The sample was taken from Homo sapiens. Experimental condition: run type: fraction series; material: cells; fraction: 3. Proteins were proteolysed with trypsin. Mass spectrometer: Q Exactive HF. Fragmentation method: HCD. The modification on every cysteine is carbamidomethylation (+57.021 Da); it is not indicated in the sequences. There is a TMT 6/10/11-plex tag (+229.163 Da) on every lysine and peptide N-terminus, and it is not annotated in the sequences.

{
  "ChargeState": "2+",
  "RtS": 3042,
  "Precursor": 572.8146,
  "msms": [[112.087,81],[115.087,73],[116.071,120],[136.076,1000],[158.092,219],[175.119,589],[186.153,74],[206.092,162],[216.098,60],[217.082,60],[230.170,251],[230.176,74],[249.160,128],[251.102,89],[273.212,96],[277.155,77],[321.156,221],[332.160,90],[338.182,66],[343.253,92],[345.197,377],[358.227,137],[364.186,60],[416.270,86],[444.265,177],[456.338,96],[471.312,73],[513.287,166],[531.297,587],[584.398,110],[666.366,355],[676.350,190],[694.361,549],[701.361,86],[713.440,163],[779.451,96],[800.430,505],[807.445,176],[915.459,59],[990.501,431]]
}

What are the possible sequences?
DVSYLYR
P(correct): 0.99
Other contenders: -

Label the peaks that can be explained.
136.076 is Imm-Y, 175.119 is y1, 531.297 is b3, 694.361 is b4, 800.430 is y6, 345.197 is b1, 666.366 is a4, 230.170 is whole tag, 321.156 is y2-NH3, 158.092 is y1-NH3, 676.350 is b4-H2O, 444.265 is b2, 807.445 is b5, 513.287 is b3-H2O, 249.160 is int. YL-CO, 779.451 is a5, 251.102 is int. SY, 701.361 is y5, 416.270 is a2, 112.087 is Imm-R-NH3, 277.155 is int. YL, 338.182 is y2, 364.186 is int. SYL

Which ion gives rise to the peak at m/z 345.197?
m/z 345.197 is b1: the first residue (D), charge 1+.

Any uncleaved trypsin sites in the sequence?
No.

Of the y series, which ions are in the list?
y1, y2, y5 and y6.